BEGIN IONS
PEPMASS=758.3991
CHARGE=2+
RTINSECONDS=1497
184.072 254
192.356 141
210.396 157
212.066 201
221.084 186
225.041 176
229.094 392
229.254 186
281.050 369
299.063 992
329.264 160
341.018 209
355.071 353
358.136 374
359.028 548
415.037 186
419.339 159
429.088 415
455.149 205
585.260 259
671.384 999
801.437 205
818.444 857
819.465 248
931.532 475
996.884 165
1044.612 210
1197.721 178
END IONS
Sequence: NNENLIFPANNKK
Estimated probability: 0.99
Competing matches: none in contention
Modifications: none
Elemental formula: C66H106N20O21
Calculated mass: 1514.7841 Da
Intensity explained: 45%
Bond coverage: 6 of 12
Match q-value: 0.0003
Measured neutral mass: 1514.784 Da
Stretches of unproven order: P8-K13
Fragment ions: {"212.066": "b2-NH3", "229.094": "b2", "358.136": "b3", "455.149": "b4-NH3", "585.260": "b5", "671.384": "y6", "801.437": "y7-NH3", "818.444": "y7", "931.532": "y8", "1044.612": "y9"}

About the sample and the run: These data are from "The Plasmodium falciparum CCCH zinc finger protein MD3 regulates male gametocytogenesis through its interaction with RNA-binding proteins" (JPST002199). Conditions of this sample: organism: Plasmodium falciparum. enzyme=trypsin. Method used for fragmentation: HCD.